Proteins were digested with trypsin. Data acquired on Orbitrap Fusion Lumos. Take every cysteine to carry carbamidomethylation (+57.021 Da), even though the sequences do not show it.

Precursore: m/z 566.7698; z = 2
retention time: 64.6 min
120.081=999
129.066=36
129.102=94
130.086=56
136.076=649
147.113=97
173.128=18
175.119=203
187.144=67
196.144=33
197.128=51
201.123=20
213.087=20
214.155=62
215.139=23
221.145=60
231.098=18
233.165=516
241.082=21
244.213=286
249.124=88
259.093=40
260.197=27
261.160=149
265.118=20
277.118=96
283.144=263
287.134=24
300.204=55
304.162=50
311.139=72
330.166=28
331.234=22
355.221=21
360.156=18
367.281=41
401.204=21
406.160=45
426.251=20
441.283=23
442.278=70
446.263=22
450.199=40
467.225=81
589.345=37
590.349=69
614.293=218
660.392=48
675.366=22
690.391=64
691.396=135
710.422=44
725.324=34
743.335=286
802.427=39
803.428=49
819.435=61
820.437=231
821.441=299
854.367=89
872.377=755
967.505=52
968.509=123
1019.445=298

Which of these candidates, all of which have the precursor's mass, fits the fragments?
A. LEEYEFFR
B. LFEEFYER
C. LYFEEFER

B. Looking at matched b and y ions, we get 2 for A, 8 for B and 3 for C.

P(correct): 99%
Marked peaks: 175.119: y1, 304.162: y2, 467.225: y3, 614.293: y4, 743.335: y5, 872.377: y6, 1019.445: y7, 261.160: b2, 287.134: y2-17, 450.199: y3-17, 725.324: y5-18, 854.367: y6-18, 233.165: a2, 231.098: internal-EE-28, 241.082: internal-EE-18, 249.124: internal-FE-28, 259.093: internal-EE, 277.118: internal-FE, 406.160: internal-FEE, 120.081: immonium F, 136.076: immonium Y
Probably mixed in: YFETFGPIR, charge 2, m/z 565.29; its peaks: 311.139: b2, 442.278: y4, 589.345: y5, 690.391: y6, 819.435: y7